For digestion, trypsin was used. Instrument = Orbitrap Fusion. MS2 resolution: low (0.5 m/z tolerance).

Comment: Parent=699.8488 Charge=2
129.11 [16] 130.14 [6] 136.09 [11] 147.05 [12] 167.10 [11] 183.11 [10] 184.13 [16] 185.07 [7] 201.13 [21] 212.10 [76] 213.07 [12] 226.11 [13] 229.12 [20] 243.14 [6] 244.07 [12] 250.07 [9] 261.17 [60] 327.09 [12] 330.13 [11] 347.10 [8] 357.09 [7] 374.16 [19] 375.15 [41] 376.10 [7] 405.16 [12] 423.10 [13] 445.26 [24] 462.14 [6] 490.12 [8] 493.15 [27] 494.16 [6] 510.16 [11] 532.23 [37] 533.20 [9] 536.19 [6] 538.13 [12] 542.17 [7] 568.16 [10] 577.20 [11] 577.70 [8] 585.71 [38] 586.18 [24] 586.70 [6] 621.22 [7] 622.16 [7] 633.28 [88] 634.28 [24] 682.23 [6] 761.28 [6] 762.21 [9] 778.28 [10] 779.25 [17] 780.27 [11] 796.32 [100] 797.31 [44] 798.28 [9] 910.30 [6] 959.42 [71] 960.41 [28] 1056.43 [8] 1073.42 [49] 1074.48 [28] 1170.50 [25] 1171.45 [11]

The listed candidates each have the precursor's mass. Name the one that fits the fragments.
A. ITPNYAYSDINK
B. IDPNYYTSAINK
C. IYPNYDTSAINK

B

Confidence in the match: 99%
Ion assignments:
129.11 → y1-H2O
136.09 → immonium Y
147.05 → y1
201.13 → a2
229.12 → b2
243.14 → y2-H2O
244.07 → y2-NH3
261.17 → y2
357.09 → y3-NH3
374.16 → y3
423.10 → b4-NH3
445.26 → y4
532.23 → y5
533.20 → y5+i
585.71 → y10(2+)
586.18 → b5-NH3
633.28 → y6
634.28 → y6+i
796.32 → y7
797.31 → y7+i
959.42 → y8
960.41 → y8+i
1056.43 → y9-NH3
1073.42 → y9
1074.48 → y9+i
1170.50 → y10
1171.45 → y10+i